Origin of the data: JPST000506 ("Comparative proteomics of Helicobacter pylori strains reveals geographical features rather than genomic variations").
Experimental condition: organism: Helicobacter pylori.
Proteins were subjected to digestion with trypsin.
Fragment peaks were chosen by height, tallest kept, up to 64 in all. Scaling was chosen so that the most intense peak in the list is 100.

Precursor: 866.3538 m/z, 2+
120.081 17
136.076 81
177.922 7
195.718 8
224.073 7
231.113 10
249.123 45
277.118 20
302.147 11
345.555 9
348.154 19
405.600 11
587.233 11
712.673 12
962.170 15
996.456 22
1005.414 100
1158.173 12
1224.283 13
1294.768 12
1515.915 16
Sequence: EFAYSEPC(+57.02)LDEEDK
Probability correct: 60%
Fragment assignments: 1005.414 (y(8)) | 277.118 (b(2)) | 348.154 (b(3)) | 249.123 (a(2)) | 120.081 (imm. F) | 136.076 (imm. Y)